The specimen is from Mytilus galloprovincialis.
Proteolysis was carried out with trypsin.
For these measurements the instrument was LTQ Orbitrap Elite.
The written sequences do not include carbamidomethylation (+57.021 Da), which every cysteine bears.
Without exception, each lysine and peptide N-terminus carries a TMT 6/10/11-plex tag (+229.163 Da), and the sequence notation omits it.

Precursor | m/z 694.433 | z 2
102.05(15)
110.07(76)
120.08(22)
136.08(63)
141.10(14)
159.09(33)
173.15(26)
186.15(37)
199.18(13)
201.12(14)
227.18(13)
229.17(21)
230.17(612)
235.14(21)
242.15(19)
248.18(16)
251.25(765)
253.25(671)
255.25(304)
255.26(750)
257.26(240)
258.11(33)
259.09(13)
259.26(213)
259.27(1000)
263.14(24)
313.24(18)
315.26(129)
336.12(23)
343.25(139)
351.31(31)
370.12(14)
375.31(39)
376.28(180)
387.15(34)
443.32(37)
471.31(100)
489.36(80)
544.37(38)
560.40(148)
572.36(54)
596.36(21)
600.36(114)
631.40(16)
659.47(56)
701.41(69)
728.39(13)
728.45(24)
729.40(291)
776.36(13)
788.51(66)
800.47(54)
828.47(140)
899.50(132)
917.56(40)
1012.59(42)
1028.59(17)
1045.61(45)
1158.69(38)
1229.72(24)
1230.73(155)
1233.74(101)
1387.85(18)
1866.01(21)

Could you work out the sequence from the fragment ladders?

Precursor (2+) at m/z 694.433: neutral mass 1386.851 Da.

y series (read from the C-terminus; start 19.018, water plus a proton):
y1 376.28: +357.26 = K(+229.16)
y2 489.36: +113.08 = L/I
y3 560.40: +71.04 = A
y4 659.47: +99.07 = V
y5 788.51: +129.04 = E
y6 917.56: +129.05 = E
y7 1045.61: +128.05 = Q
Last y -> MH+ (whole peptide): 342.25 = L/I with the terminal +229.16

b series (read from the N-terminus; start 1.007, a proton):
b1 343.25: +342.24 = L/I with the terminal +229.16
b2 471.31: +128.06 = Q
b3 600.36: +129.05 = E
b4 729.40: +129.04 = E
b5 828.47: +99.07 = V
b6 899.50: +71.03 = A
b7 1012.59: +113.09 = L/I
Step from the last b ion to MH+ less water: 357.26 = K(+229.16)

Match = LQEEVALK, mass (calc.) = 1386.849 Da. The mass differences alone cannot distinguish L from I.

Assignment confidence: 0.99
Labelled peaks: 102.05 (Imm-E); 230.17 (intact tag); 315.26 (a1); 343.25 (b1); 376.28 (y1); 387.15 (QEE internal); 443.32 (a2); 471.31 (b2); 489.36 (y2); 560.40 (y3); 572.36 (a3); 600.36 (b3); 659.47 (y4); 701.41 (a4); 729.40 (b4); 788.51 (y5); 800.47 (a5); 828.47 (b5); 899.50 (b6); 917.56 (y6); 1012.59 (b7); 1028.59 (y7-NH3); 1045.61 (y7); 1387.85 (parent)